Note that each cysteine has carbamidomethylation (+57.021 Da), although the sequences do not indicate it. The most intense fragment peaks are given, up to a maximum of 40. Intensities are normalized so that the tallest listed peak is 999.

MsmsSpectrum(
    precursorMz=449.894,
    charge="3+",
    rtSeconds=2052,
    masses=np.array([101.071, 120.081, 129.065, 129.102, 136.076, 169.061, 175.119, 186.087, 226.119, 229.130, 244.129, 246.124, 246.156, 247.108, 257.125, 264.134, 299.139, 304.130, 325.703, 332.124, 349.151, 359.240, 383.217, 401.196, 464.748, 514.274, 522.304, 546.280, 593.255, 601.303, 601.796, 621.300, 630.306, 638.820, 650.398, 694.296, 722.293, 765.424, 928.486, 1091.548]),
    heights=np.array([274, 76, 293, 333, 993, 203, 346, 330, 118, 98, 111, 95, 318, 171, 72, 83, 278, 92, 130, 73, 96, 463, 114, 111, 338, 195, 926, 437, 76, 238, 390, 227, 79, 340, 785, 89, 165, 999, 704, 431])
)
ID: AGQYYDKYIAR
Probability: 0.99
Modifications: none
Molecular formula: C62H90N16O18
Calculated mass: 1346.6619 Da
Explained intensity: 80%
Bond coverage: 10 of 10
Taxon: Pisum sativum
Order taken from the database: none
Annotated peaks: 101.071: a2 | 129.065: b2 | 136.076: Y immonium | 175.119: y1 | 186.087: int(GQ) | 229.130: a3 | 244.129: int(DK) | 246.156: y2 | 257.125: b3 | 325.703: y5²⁺ | 349.151: int(GQY) | 359.240: y3 | 383.217: y6²⁺ | 464.748: y7²⁺ | 522.304: y4 | 546.280: y8²⁺ | 601.303: y9-H2O²⁺ | 601.796: y9-NH3²⁺ | 630.306: y10-NH3²⁺ | 638.820: y10²⁺ | 650.398: y5 | 765.424: y6 | 928.486: y7 | 1091.548: y8

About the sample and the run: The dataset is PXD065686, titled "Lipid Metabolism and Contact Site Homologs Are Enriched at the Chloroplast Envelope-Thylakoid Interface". The sample derives from Lathyrus oleraceus. The sample: material: chloroplast membrane fraction; extract: sucrose gradient membrane fraction, in-gel tryptic digest. The sample was digested using trypsin. The mass spectrometer used for acquisition was Orbitrap Eclipse.